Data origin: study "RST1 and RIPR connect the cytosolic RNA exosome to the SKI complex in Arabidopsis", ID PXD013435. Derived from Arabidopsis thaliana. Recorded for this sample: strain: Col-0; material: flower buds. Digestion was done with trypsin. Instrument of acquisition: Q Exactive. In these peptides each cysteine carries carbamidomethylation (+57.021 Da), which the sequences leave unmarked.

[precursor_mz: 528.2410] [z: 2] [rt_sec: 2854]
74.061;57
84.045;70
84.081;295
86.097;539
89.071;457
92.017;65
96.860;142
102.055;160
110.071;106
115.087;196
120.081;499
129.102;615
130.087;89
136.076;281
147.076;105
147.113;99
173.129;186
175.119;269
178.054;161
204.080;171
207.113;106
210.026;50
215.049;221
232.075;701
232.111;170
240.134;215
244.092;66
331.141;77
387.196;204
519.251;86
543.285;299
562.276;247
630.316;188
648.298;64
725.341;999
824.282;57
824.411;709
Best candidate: ACVYCQVR
Confidence: confident
Molecular formula: C43H70N14O13S2
Bonds covered: 4 of 7
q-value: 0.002
Order not fixed by the main ion series: A1-C2, C5-V7
Matched peaks:
84.05 → Q-NH3 immonium
136.08 → Y immonium
175.12 → y1+
204.08 → a2+
232.08 → b2+
331.14 → b3+
562.28 → y4+
725.34 → y5+
824.41 → y6+